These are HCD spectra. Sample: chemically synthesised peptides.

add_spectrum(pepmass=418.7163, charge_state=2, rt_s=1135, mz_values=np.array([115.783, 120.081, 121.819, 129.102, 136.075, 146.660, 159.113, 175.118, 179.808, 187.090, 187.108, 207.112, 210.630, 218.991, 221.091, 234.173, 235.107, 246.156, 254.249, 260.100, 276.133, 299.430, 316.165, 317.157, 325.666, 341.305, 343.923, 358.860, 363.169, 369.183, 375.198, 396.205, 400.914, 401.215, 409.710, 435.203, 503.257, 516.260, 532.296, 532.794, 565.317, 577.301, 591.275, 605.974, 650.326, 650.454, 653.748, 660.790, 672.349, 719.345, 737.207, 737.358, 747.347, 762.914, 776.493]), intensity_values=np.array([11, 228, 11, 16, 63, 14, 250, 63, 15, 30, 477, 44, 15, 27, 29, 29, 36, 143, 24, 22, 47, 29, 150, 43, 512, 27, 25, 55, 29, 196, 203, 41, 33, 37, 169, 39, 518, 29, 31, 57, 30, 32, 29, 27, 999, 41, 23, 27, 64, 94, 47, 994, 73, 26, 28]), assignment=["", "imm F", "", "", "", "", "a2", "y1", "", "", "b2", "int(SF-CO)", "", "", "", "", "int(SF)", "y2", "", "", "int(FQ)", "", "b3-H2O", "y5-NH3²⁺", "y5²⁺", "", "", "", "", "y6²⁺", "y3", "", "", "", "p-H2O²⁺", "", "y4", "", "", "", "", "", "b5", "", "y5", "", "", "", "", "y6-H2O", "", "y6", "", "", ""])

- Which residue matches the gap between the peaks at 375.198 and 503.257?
  Subtraction gives 128.059, which matches the residue mass of glutamine (Q) (128.059).

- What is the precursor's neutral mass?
  By the relation M = (m/z − 1.00728) × 2, M is 835.418 Da.

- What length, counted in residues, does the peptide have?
  A total of 7 residues.

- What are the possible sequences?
  VSFQEAR (0.99)

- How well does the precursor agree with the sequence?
  Compared with the calculated m/z (418.7167), the error amounts to -0.9 ppm.

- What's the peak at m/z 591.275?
  At m/z 591.275: b5, corresponding to the first 5 residues (VSFQE), charge 1+.